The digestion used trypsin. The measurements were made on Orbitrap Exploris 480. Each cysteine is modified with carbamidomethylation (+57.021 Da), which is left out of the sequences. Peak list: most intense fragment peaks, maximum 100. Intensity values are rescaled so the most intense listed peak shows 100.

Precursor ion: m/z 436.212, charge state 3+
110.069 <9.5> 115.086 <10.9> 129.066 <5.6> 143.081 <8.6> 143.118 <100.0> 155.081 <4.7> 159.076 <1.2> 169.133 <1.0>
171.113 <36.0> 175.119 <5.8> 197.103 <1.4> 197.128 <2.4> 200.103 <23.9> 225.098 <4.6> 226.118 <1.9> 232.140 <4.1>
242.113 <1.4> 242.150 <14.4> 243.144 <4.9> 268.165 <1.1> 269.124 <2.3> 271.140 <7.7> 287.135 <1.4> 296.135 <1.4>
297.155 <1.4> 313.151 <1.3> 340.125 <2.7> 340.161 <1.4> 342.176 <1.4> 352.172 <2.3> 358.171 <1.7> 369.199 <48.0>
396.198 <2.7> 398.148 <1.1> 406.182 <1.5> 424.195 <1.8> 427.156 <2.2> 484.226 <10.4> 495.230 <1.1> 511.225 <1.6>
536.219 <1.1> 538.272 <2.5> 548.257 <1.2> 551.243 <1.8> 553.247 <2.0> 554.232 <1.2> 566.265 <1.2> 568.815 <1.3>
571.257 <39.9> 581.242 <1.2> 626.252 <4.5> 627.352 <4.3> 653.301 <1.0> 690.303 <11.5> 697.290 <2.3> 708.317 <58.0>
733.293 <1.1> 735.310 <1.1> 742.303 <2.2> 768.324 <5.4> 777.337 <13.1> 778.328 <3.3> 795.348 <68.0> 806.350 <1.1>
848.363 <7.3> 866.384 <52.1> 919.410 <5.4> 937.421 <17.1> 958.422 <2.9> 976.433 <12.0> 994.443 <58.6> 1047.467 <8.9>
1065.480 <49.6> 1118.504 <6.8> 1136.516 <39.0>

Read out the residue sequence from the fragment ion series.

The precursor at m/z 436.212, charge 3+, has a neutral mass of 1305.614 Da.

The y series goes from the C-terminus, and its starting value is water plus a proton (19.018):
y1 175.119: +156.101 = R
y2 232.140: +57.021 = G
y3 369.199: +137.059 = H
y4 484.226: +115.027 = D
y5 571.257: +87.031 = S
y6 708.317: +137.060 = H
y7 795.348: +87.031 = S
y8 866.384: +71.036 = A
y9 937.421: +71.037 = A
y10 994.443: +57.022 = G
y11 1065.480: +71.037 = A
y12 1136.516: +71.036 = A
Remaining mass between the last y ion and MH+: 170.11 = maybe A + V, or G + L/I; order not shown

In the b series, reading runs from the N-terminus and begins at a proton (1.007):
b2 171.113: +170.106 = maybe A + V, or G + L/I; order not shown
b3 242.150: +71.037 = A

That gives [gap 170.106]AAGAASHSDHGR; these steps do not settle the rest.

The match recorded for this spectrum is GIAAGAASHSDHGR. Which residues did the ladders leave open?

170.106 = GI (calculated 170.106)
The peptide's calculated mass is 1305.617 Da.

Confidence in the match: 99%
Assignments: a2 = 143.118, y7 = 795.348, y10 = 994.443, y6 = 708.317, y8 = 866.384, y11 = 1065.480, y3 = 369.199, y5 = 571.257, y12 = 1136.516, b2 = 171.113, int(AAG) = 200.103, y9 = 937.421, b3 = 242.150, y7-H2O = 777.337, y10-H2O = 976.433, y6-H2O = 690.303, int(AA-CO) = 115.086, y4 = 484.226, immonium H = 110.069, y11-H2O = 1047.467, int(AA) = 143.081, int(AAGA) = 271.140, y12-H2O = 1118.504, y1 = 175.119, int(AG) = 129.066, y9-H2O = 919.410, int(SH) = 225.098, y2 = 232.140, y7-NH3 = 778.328, int(HSD) = 340.125, y3-NH3 = 352.172, int(SHSD) = 427.156, y5-H2O = 553.247, int(GAAS) = 287.135, int(SH-CO) = 197.103, int(ASH) = 296.135, int(AS) = 159.076, y5-NH3 = 554.232